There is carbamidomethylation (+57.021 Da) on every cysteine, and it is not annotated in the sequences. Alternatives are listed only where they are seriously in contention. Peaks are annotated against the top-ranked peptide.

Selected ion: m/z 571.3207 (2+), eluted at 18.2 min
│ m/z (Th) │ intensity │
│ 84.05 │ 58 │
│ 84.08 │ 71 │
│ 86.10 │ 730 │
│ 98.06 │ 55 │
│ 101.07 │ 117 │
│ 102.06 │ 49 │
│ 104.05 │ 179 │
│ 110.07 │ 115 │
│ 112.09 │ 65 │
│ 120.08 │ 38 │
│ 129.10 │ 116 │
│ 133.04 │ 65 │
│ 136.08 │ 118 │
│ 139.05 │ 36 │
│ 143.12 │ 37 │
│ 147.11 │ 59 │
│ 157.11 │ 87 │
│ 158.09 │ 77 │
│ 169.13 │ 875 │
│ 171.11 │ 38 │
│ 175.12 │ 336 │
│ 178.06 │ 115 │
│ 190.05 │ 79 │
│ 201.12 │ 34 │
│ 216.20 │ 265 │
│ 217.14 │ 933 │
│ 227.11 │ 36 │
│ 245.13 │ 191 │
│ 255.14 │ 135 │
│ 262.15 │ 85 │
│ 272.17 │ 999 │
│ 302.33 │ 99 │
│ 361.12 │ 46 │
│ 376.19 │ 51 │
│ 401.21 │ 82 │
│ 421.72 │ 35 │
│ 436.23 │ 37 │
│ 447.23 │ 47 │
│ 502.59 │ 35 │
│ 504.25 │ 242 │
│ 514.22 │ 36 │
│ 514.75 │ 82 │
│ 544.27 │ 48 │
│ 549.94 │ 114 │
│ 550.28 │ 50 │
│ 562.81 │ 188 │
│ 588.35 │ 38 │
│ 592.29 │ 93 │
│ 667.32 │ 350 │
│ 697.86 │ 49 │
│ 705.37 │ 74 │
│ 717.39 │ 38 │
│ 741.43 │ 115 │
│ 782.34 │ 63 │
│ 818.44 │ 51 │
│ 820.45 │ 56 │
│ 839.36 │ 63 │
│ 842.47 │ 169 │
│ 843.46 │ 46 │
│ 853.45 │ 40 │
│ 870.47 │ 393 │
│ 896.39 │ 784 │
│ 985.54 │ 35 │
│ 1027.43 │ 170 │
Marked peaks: 175.12: y1 +R; 272.17: y2 +P; 401.21: y3 +E; 741.43: b7; 870.47: b8 +E; 157.11: y1-H2O; 158.09: y1-NH3; 255.14: y2-NH3; 842.47: a8; 562.81: precursor-NH3²⁺; 84.05: immonium E-H2O; 86.10: immonium L/I; 102.06: immonium E; 112.09: immonium R-NH3
Top candidate: RGVVISEEPR
Confidence in the match: strong, 90%
Modifications: none
Chemical formula: C48H84N16O16
Theoretical neutral mass: 1140.6251 Da
Precursor error: +1.5 ppm
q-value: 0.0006
Protein: Protein Translation Elongation factor 2 (EF-2) (QR46_1356, A0A132NX19)
Location: 807-816
Taxon: Giardia duodenalis
Order not fixed by the main ion series: R1-E7
Another precursor seems to contribute: IMGGDYGASNR (2+, m/z 570.76): 245.13: b2; 376.19: y3; 447.23: y4; 504.25: y5; 667.32: y6; 782.34: y7; 839.36: y8; 896.39: y9; 1027.43: y10

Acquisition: The sample analysed here came from Giardia duodenalis assemblage B. The study tests how stable transfection with a plasmid expressing a foreign gene (E. coli glucuronidase A, GusA, with a puromycin resistance marker) changes the whole proteome of Giardia lamblia WBC6 trophozoites. Untransfected and GusA-transfected trophozoites were compared by label-free shotgun proteomics with three biological replicates each and three repeat injections. Conditions of this sample: strain: WBC6; material: trophozoites; genotype: wild type (untransfected); medium: modified TYI-S-33. The peptides come from proteins digested with trypsin. Mass spectrometer Q Exactive HF, fragmentation HCD.